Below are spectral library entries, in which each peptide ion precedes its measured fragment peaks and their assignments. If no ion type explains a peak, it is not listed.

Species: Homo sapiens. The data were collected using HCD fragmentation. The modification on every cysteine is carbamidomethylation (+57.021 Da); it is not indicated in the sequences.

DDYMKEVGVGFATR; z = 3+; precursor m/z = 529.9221
```
120.081;460 immonium F
129.102;587 int. VG-CO
136.076;363 immonium Y
157.097;80 int. VG
175.119;185 y1
177.103;170 int. GF-CO
203.066;101 a2
205.097;82 int. GF
231.061;107 b2
276.166;88 y2
347.204;373 y3
394.123;164 b3
414.235;89 int. KEVG
494.273;236 y4
551.294;999 y5
650.365;78 y6
707.387;226 y7
764.297;80 b6-H2O
782.304;102 b6
806.452;86 y8
935.495;84 y9
938.390;170 b8
```
Chance of being right: 99%

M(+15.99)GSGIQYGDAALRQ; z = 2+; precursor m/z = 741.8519
```
205.064;476 b2
331.109;88 b4-H2O
349.117;224 b4
434.202;309 a5
462.199;218 b5
487.301;89 y4
558.330;258 y5
709.849;139 prec-CH4SO++
730.378;891 y7
893.446;999 y8
1004.485;154 y9-NH3
1021.503;940 y9
1134.577;126 y10
1191.603;277 y11
1278.624;124 y12
```
Chance of being right: 99%

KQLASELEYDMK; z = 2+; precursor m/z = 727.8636
```
129.102;999 y1-H2O
130.087;146 y1-NH3
136.076;166 immonium Y
147.113;328 y1
239.150;296 b2-H2O
240.134;363 b2-NH3
242.150;95 int. QL
257.161;171 b2
278.154;757 y2
370.246;200 b3
393.180;178 y3
441.283;120 b4
556.242;269 y4
654.811;119 b11++
685.286;206 y5
718.860;99 prec-H2O++
719.357;237 prec-NH3++
770.441;116 b7
798.367;149 y6
899.487;157 b8
927.417;100 y7
1014.447;389 y8
1085.481;602 y9
1177.573;365 b10
1198.569;792 y10
1308.621;110 b11
1309.603;285 y11-NH3
1326.625;264 y11
```
Chance of being right: 99%

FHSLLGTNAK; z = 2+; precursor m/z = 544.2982
```
110.071;315 immonium H
120.081;66 immonium F
129.102;99 y1-H2O
130.086;69 y1-NH3
147.113;91 y1
201.123;37 y2-NH3
218.150;95 y2
225.098;90 int. HS
257.139;278 a2
273.118;29 int. GTN
285.134;999 b2
315.166;59 y3-NH3
332.192;104 y3
344.155;49 int. GTNA
354.155;106 b3-H2O
372.166;148 b3
433.241;60 y4
461.758;155 y9-H2O++
467.240;42 b4-H2O
470.764;215 y9++
472.250;38 y5-H2O
473.236;38 y5-NH3
485.250;27 b4
490.262;224 y5
535.293;105 prec-H2O++
570.336;27 a5
586.321;34 y6-NH3
598.333;35 b5
603.345;199 y6
716.429;178 y7
785.451;95 y8-H2O
803.461;671 y8
```
Chance of being right: 99%

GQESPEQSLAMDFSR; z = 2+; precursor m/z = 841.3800
```
120.080;211 immonium F
169.059;236 b2-NH3
175.119;236 y1
186.087;873 b2
315.129;140 b3
409.218;232 y3
524.243;153 y4
640.800;229 y11++
655.281;178 y5
726.328;512 y6
839.410;182 y7
926.446;514 y8
1054.518;415 y9
1183.548;183 y10
1280.588;999 y11
```
Chance of being right: 99%